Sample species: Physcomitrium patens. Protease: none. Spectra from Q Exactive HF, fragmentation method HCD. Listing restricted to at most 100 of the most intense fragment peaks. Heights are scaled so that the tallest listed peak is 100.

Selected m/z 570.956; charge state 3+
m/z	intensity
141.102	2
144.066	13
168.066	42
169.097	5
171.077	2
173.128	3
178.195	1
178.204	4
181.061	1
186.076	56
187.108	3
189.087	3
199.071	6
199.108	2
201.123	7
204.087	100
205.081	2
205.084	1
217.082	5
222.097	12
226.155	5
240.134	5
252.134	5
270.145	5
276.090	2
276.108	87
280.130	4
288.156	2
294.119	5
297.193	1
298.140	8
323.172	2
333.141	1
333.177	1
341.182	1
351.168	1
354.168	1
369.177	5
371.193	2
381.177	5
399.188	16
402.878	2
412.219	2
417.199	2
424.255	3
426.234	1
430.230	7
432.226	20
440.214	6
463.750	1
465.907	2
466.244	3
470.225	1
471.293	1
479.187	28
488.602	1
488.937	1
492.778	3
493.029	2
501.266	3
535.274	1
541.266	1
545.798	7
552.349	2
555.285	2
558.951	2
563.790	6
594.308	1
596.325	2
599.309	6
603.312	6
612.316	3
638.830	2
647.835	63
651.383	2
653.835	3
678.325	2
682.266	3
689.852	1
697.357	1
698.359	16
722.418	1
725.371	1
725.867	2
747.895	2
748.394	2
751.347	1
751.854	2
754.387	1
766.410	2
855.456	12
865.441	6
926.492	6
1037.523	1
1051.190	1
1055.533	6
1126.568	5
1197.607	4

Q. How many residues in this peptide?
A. Residue count: 17.

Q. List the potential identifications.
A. ESVTPAAEAPKEAPKDA
Confidence: 0.99
Competing matches: nothing close

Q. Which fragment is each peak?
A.
mz,ion
647.835,y13 2+
698.359,y14 2+
399.188,b4-H2O
855.456,y8
298.140,b3-H2O
430.230,y4
599.309,y12 2+
199.071,b2-H2O
926.492,y9
1055.533,y10
563.790,y11 2+
440.214,internal PAAEA
1126.568,y11
369.177,internal PAAE
270.145,internal TPA
252.134,internal TPA-H2O
240.134,internal PAA
217.082,b2
1197.607,y12
501.266,y5
466.244,y14 3+ isotope
189.087,a2
465.907,y14 3+
748.394,y15 2+ isotope
371.193,y7-NH3 2+
651.383,internal PKEAPK
417.199,b4
638.830,y13-H2O 2+
205.081,y2
747.895,y15 2+
288.156,a3
412.219,y4-H2O
341.182,internal PKD
426.234,internal EAPK
1037.523,y10-H2O
689.852,b14 2+
463.750,y9 2+
333.177,y3
297.193,internal APK